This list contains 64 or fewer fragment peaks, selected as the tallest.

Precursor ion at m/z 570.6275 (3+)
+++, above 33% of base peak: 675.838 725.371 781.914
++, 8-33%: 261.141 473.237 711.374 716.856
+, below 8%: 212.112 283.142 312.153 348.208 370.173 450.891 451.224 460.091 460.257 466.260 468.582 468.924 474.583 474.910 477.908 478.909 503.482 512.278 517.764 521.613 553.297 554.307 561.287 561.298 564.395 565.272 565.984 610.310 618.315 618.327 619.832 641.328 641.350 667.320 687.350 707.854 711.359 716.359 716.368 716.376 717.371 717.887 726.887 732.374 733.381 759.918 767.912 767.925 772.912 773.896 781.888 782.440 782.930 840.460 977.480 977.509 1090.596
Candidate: KTQDPAKAPNSPDVLE
Assignment confidence: good, 90%
Mods: none; Calculated mass: 1708.8632 Da; Intensity explained: 68%; Bond coverage: 7 of 15; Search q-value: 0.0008; Protein: Argininosuccinate synthase (Ass1, P16460); Position in protein: 209-224; Observed mass: 1708.861 Da; Residues the ladder does not order: K1-D4, P5-A6, K7-A8, P9-P12
Matched peaks:
283.142  internal APN
370.173  internal APNS
460.257  b9-H2O++
473.237  b4
517.764  b10-NH3++
561.287  b11-NH3++
618.327  b12++
641.328  b6
667.320  b13-NH3++
675.838  b13++
716.368  b14-H2O++
716.856  b14-NH3++
725.371  b14++
772.912  b15-H2O++
781.914  b15++
840.460  b8

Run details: Sample origin: Mus musculus. Sample conditions: material: kidney; extract: endogenous peptide extract. The peptides went into the measurement without being digested by a protease. MS used: timsTOF HT.